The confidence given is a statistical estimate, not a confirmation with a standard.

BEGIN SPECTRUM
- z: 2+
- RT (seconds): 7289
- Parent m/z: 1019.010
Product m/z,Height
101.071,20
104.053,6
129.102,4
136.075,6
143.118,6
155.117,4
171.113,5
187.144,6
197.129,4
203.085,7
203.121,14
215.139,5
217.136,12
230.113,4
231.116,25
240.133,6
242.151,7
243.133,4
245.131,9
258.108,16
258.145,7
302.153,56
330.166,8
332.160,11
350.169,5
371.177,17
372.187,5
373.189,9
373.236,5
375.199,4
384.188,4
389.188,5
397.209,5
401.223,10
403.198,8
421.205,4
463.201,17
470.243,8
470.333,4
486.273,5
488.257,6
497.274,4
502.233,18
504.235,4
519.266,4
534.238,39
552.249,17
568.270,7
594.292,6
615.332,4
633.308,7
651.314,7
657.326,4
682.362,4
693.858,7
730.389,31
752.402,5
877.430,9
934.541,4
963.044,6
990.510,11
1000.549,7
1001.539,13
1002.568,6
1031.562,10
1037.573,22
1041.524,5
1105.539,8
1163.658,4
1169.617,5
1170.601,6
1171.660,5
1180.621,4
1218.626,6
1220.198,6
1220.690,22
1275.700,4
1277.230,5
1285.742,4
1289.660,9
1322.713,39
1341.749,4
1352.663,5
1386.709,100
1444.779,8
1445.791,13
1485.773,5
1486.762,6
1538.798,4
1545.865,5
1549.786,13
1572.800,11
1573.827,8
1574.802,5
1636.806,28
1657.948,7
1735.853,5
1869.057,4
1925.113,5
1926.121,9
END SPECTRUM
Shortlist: {"VMAVSYPALDLM[+15.9949]PFRPVD": "moderate", "VMAVSYPAIDLM[+15.9949]PFRPVD": "very low"}
Measured neutral mass: 2036.005 Da
Explained peaks under the best match:
immonium M: 104.05
immonium Y: 136.08
a2+: 203.12
b2+: 231.12
internal AVS-H2O: 240.13
internal AVS: 258.15
b3+: 302.15
y3+: 330.17
internal YPA: 332.16
internal VSY: 350.17
internal MAVS: 389.19
internal PALD: 397.21
b4+: 401.22
b5-H2O+: 470.24
y4+: 486.27
b5+: 488.26
y5-H2O+: 615.33
b6-H2O+: 633.31
b6+: 651.31
internal PALDLM[+15.9949]: 657.33
y12++: 693.86
y6+: 730.39
y7+: 877.43
y8+: 990.51
y9+: 1105.54
y10+: 1218.63
y11+: 1289.66
y12-CH4SO+: 1322.71
y12+: 1386.71
y13-CH4SO+: 1485.77
y13+: 1549.79
y14-CH4SO+: 1572.80
y14+: 1636.81
y15+: 1735.85
Probable co-eluting peptide: MLQELGGSTVIGPILVGLDKPVQITSMGAK [z=3] - b2+ 245.13, b3+ 373.19, b4+ 502.23, y6+ 594.29, y10+ 1031.56, y14+ 1444.78

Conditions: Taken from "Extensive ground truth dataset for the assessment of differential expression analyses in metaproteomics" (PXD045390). Peptides were produced with trypsin as the protease. Spectra were acquired by HCD fragmentation; the instrument was Orbitrap Exploris 480.